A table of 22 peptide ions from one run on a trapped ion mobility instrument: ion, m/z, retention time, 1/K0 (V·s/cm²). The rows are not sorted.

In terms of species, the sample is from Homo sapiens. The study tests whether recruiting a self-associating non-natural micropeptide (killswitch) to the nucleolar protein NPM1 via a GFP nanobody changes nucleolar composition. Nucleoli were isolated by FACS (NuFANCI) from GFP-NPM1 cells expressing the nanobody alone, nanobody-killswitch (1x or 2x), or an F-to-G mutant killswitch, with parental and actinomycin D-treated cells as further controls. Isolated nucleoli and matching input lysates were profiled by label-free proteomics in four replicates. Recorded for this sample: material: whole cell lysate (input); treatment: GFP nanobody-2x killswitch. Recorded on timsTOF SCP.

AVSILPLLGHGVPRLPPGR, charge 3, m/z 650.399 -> 1/K0 0.955, RT 47.5 min
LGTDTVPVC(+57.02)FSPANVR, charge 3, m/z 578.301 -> 1/K0 0.851, RT 27.7 min
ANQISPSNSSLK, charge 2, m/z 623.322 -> 1/K0 0.920, RT 16.6 min
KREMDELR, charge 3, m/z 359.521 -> 1/K0 0.690, RT 11.8 min
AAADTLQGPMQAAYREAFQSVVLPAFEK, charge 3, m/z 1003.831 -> 1/K0 1.054, RT 59.8 min
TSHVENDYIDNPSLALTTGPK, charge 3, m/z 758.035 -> 1/K0 1.005, RT 36.4 min
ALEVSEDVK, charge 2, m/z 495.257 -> 1/K0 0.836, RT 20.8 min
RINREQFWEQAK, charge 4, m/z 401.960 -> 1/K0 0.712, RT 21.3 min
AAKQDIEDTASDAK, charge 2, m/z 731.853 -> 1/K0 0.992, RT 13.1 min
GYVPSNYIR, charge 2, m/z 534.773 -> 1/K0 0.877, RT 27.1 min
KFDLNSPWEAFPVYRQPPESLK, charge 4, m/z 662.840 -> 1/K0 0.929, RT 47.8 min
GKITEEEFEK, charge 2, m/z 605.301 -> 1/K0 0.913, RT 17.2 min
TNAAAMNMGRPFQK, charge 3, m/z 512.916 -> 1/K0 0.825, RT 24.1 min
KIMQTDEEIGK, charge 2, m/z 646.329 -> 1/K0 0.985, RT 16.7 min
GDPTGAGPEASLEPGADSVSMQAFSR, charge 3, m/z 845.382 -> 1/K0 1.054, RT 40.4 min
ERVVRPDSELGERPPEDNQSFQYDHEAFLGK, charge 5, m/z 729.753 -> 1/K0 0.972, RT 32.3 min
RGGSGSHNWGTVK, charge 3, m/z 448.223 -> 1/K0 0.787, RT 11.6 min
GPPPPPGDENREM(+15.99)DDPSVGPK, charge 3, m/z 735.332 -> 1/K0 0.910, RT 20.9 min
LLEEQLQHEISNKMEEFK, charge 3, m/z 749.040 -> 1/K0 0.989, RT 42.6 min
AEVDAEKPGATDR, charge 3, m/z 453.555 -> 1/K0 0.775, RT 11.8 min
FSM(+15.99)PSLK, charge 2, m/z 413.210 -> 1/K0 0.751, RT 34.5 min
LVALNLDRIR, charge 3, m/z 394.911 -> 1/K0 0.728, RT 36.0 min